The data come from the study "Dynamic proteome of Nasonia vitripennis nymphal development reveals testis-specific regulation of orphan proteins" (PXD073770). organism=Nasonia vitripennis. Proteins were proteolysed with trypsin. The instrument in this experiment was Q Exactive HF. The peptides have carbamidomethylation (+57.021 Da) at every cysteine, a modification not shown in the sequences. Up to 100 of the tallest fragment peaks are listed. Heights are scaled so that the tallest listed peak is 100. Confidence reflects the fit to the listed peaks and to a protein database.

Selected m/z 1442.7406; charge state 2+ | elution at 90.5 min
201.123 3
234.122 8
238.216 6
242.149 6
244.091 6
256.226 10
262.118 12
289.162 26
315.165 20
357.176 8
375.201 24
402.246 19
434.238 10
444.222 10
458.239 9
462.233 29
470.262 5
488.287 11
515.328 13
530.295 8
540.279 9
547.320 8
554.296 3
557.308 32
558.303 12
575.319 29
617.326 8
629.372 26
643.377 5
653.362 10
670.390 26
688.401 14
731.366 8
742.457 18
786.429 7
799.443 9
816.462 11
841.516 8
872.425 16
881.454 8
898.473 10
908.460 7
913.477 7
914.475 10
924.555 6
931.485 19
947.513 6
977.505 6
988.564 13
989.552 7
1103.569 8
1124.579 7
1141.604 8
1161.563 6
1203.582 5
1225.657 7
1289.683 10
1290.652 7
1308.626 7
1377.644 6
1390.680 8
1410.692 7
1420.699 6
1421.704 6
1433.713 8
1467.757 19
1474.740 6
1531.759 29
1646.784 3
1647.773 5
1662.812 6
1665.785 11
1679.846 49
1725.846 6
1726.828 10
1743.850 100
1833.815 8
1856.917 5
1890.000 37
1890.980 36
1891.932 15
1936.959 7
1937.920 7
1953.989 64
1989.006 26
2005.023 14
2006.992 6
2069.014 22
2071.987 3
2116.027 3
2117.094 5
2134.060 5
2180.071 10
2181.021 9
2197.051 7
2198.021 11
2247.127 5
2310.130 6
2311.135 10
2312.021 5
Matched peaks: 289.162 y2, 402.246 y3, 515.328 y4, 629.372 y5, 742.457 y6, 841.516 y7, 988.564 y8, 1103.569 y9, 1289.683 y10, 1474.740 y12, 1531.759 y13, 1646.784 y14, 1743.850 y15, 872.425 y15^2, 1856.917 y16, 1953.989 y17, 977.505 y17^2, 2069.014 y18, 2197.051 y19, 2310.130 y20, 201.123 b2, 315.165 b3, 462.233 b4, 575.319 b5, 688.401 b6, 816.462 b7, 931.485 b8, 1141.604 b10, 1467.757 b14, 924.555 y8-CH4SO, 1679.846 y15-CH4SO, 1725.846 y15-H2O, 1726.828 y15-NH3, 1936.959 y17-NH3, 2180.071 y19-NH3, 444.222 b4-H2O, 557.308 b5-H2O, 558.303 b5-NH3, 670.390 b6-H2O, 799.443 b7-NH3, 913.477 b8-H2O, 914.475 b8-NH3, 1124.579 b10-NH3, 434.238 a4, 547.320 a5, 1433.713 precursor-H2O^2, 234.122 int. NF-CO, 242.149 int. LQ, 244.091 int. QD, 262.118 int. NF, 357.176 int. LQD, 375.201 int. NFL, 470.262 int. LLQD, 488.287 int. NFLL, 2311.135 y20 M+1
Likeliest peptide: TVNFLLQDPIPDGGQWDM(+15.99)VLNLINR
Confidence: secure
Modifications: oxidation on M18 | Calculated monoisotopic mass: 2883.4589 Da | Matched intensity: 69% | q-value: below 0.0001 | Organism: Nasonia vitripennis